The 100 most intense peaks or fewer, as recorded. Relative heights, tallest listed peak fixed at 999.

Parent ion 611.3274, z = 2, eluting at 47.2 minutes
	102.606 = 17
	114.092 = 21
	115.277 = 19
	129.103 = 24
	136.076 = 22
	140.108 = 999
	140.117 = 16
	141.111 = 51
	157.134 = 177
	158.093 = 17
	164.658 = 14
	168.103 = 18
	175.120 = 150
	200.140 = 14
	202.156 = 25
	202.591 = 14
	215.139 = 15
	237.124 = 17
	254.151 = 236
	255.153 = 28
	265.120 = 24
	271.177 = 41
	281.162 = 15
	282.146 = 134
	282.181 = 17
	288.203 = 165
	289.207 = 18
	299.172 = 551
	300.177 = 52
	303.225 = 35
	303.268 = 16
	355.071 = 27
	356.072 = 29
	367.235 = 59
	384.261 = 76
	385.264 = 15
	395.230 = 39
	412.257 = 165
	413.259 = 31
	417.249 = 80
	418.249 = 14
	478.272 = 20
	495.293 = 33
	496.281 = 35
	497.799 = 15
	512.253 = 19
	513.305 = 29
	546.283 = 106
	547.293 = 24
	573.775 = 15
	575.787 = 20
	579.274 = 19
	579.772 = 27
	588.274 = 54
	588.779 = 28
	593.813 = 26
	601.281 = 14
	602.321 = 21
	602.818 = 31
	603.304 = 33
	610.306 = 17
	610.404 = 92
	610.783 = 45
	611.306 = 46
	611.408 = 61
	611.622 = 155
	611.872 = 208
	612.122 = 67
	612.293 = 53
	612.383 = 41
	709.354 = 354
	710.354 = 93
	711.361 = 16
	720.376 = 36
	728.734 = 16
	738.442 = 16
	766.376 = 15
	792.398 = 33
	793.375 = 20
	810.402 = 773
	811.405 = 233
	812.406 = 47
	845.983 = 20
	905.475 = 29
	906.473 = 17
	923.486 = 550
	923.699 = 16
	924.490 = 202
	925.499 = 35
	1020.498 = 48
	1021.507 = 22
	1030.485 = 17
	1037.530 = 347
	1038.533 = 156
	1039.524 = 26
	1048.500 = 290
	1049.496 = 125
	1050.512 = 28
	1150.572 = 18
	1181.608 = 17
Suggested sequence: K(prop)NITYEELR
Estimated probability: 85%
Other candidates: (prop)-KNITYEELR (confidence 5%)
Mods: propionylation on K1
Mass error: +0.1 ppm
Share of listed intensity explained: 58%
Backbone bonds with an ion: 7 of 8
Source protein: OCIA domain-containing protein 1 (OCIAD1, Q9NX40)
Organism: Homo sapiens
Precursor neutral mass: 1220.640 Da
Explained peaks, taking the likeliest candidate: 175.120 is y1, 288.203 is y2, 417.249 is y3, 709.354 is y5, 810.402 is y6, 923.486 is y7, 1037.530 is y8, 299.172 is b2, 412.257 is b3, 513.305 is b4, 158.093 is y1-NH3, 792.398 is y6-H2O, 793.375 is y6-NH3, 905.475 is y7-H2O, 1020.498 is y8-NH3, 281.162 is b2-H2O, 282.146 is b2-NH3, 395.230 is b3-NH3, 495.293 is b4-H2O, 496.281 is b4-NH3, 157.134 is a1, 271.177 is a2, 384.261 is a3, 602.321 is precursor-H2O 2+, 602.818 is precursor-NH3 2+, 215.139 is IT internal, 237.124 is TY-CO internal, 265.120 is TY internal, 136.076 is imm. Y, 289.207 is y2 M+1, 300.177 is b2 M+1, 385.264 is a3 M+1, 413.259 is b3 M+1, 418.249 is y3 M+1, 710.354 is y5 M+1, 711.361 is y5 M+2, 811.405 is y6 M+1, 812.406 is y6 M+2, 906.473 is y7-H2O M+1, 924.490 is y7 M+1, 925.499 is y7 M+2, 1021.507 is y8-NH3 M+1, 1038.533 is y8 M+1

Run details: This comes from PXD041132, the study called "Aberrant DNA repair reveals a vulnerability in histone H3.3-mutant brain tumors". Sample organism: Homo sapiens. Sample conditions: strain: U2OS; material: cells (histone gel bands from total extract). Cleaved with trypsin. Spectra were acquired by HCD fragmentation; the instrument was Q Exactive HF.